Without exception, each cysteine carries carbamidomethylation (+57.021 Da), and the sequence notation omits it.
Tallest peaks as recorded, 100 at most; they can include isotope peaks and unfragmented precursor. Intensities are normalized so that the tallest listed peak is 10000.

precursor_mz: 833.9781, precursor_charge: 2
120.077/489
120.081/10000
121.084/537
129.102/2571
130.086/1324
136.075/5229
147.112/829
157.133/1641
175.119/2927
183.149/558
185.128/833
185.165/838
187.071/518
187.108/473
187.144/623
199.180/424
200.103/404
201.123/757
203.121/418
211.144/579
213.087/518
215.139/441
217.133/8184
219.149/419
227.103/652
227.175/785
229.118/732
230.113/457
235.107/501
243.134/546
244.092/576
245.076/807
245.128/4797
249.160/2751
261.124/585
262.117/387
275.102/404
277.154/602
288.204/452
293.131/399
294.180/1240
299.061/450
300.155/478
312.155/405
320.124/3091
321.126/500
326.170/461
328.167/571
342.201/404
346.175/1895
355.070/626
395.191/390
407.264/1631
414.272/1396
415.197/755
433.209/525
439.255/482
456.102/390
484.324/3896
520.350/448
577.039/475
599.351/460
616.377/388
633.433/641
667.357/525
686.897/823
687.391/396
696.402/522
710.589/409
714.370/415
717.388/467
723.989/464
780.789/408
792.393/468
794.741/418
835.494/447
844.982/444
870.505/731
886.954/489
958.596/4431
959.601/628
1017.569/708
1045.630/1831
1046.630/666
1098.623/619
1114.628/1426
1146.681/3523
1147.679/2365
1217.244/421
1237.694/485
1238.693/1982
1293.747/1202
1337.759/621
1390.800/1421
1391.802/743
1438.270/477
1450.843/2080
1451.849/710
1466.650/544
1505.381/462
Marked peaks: immonium F = 120.08, immonium F 13C = 121.08, y1-H2O = 129.10, y1-NH3 = 130.09, immonium Y = 136.08, y1 = 147.11, a2 = 249.16, b2 = 277.15, y2 = 294.18, int. PID = 326.17, int. PFT-H2O = 328.17, int. IDL = 342.20, int. PFT = 346.18, y3 = 407.26, int. PFTS = 433.21, int. PIDL = 439.26, y4 = 520.35, y5 = 633.43, y12-H2O++ = 686.90, y8 = 958.60, y8 13C = 959.60, y9 = 1045.63, y9 13C = 1046.63, y10 = 1146.68, y10 13C = 1147.68, y11 = 1293.75, y12 = 1390.80, y12 13C = 1391.80
Leading candidate: LYPFTSPIDLLLFK
ID confidence: 0.99
Next best: none close
Mods: none; Calculated monoisotopic mass: 1665.9382 Da; Mass error: +2.1 ppm; Explained intensity: 44%; Bond coverage: 10 of 13; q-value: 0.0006; Order not fixed by the main ion series: L1-Y2, P7-D9

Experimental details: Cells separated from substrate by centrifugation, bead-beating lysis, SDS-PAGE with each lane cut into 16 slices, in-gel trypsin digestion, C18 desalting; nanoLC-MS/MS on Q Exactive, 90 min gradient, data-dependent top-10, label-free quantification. Experimental condition: organism: SEM1b microbial consortium (Ruminiclostridium thermocellum, Coprothermobacter proteolyticus, Methanothermobacter thermautotrophicus and others); material: cells from culture; medium: spruce cellulose medium; time: 13 h. Digestion protease: trypsin. Acquisition: HCD on Q Exactive.